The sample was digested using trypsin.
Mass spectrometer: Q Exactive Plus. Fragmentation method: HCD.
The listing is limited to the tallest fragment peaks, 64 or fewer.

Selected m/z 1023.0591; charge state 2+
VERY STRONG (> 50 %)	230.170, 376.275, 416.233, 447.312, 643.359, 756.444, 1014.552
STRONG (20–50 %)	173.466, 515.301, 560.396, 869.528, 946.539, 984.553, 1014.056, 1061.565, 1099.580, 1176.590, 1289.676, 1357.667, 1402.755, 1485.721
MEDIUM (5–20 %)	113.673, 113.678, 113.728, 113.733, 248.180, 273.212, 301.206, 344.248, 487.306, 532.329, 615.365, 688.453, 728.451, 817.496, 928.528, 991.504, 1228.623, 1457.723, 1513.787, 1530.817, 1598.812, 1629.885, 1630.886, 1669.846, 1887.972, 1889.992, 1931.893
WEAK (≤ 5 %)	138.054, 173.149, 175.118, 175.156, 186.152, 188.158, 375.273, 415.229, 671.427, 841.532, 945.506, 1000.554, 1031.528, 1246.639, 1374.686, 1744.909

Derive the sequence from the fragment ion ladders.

The precursor at m/z 1023.0591, charge 2+, has a neutral mass of 2044.104 Da.

The y series goes from the C-terminus, and its starting value is water plus a proton (19.018):
y1 376.275: +357.257 = K(+229.16)
y2 447.312: +71.037 = A
y3 560.396: +113.084 = L/I
y4 688.453: +128.057 = Q
y5 817.496: +129.043 = E
y6 946.539: +129.043 = E
y7 1061.565: +115.026 = D
y8 1176.590: +115.025 = D
y9 1289.676: +113.086 = L/I
y10 1402.755: +113.079 = L/I
y11 1530.817: +128.062 = Q
y12 1629.885: +99.068 = V
y13 1744.909: +115.024 = D
Spacing between the final y ion and MH+: 300.20 = A with the terminal +229.16

b fragments, read from the N-terminus, starting with one proton (1.007):
b1 301.206: +300.199 = A with the terminal +229.16
b2 416.233: +115.027 = D
b3 515.301: +99.068 = V
b4 643.359: +128.058 = Q
b5 756.444: +113.085 = L/I
b6 869.528: +113.084 = L/I
b7 984.553: +115.025 = D
b8 1099.580: +115.027 = D
b9 1228.623: +129.043 = E
b10 1357.667: +129.044 = E
b11 1485.721: +128.054 = Q
b12 1598.812: +113.091 = L/I
b13 1669.846: +71.034 = A
Spacing between the final b ion and MH+ minus water: 357.25 = K(+229.16)

Peptide match [TMT6plex]-ADVQLLDDEEQIAK[TMT6plex]; calc. mass 2044.109 Da. These steps cannot tell L from I.

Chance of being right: 0.99
Annotation:
376.275  y1
447.312  y2
560.396  y3
688.453  y4
817.496  y5
946.539  y6
1061.565  y7
1176.590  y8
1289.676  y9
1402.755  y10
1530.817  y11
1629.885  y12
1744.909  y13
301.206  b1
416.233  b2
515.301  b3
643.359  b4
756.444  b5
869.528  b6
984.553  b7
1099.580  b8
1228.623  b9
1357.667  b10
1485.721  b11
1598.812  b12
1669.846  b13
671.427  y4-NH3
928.528  y6-H2O
1513.787  y11-NH3
273.212  a1
487.306  a3
615.365  a4
728.451  a5
841.532  a6
1457.723  a11
1014.056  precursor-H2O(2+)
1014.552  precursor-NH3(2+)
230.170  tag ion
1630.886  y12 isotope